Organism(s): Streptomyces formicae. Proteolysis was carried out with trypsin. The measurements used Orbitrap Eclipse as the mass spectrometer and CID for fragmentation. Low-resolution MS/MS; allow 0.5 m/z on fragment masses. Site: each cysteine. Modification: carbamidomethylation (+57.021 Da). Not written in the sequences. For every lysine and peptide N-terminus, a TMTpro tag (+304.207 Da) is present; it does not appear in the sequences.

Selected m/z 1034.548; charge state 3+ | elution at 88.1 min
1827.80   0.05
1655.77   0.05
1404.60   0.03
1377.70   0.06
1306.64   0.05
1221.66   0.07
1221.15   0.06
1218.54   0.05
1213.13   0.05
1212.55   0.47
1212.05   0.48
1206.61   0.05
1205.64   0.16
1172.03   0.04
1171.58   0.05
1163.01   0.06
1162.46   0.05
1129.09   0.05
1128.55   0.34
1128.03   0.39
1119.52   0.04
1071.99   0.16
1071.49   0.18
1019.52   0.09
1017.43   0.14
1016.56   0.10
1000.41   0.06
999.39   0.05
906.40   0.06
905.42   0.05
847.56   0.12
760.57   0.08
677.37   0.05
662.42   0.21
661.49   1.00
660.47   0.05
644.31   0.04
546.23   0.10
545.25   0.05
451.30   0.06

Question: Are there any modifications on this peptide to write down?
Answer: No.

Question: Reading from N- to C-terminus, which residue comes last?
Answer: Lysine, written K.

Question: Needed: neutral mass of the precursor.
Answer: 3100.622 Da, the result of (m/z minus 1.00728) times 3.

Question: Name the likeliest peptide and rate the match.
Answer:
1) VENAETAWTADYTAGQEISVPLK | 99%

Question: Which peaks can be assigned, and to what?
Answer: y1 at 451.30; y3 at 661.49; y4 at 760.57; y5 at 847.56; b7 at 1019.52; b8 at 1205.64; b9 at 1306.64; b10 at 1377.70; b12 at 1655.77; b14 at 1827.80; b17^2+ at 1071.49; b19^2+ at 1171.58; b20^2+ at 1221.15; b14-H2O^2+ at 905.42; b20-H2O^2+ at 1212.05; b18^2+ or y18^2+ at 1128.03; y3 13C at 662.42; b8 13C at 1206.61

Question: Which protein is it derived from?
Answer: Phosphoribosylformylglycinamidine synthase subunit PurQ (purQ, A0A291QBR7), residues 120 to 142.

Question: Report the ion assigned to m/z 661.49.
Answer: The ion observed at m/z 661.49 is y3. It represents the last 3 residues (PLK), charge 1+.

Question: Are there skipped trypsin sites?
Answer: Missed cleavages: none.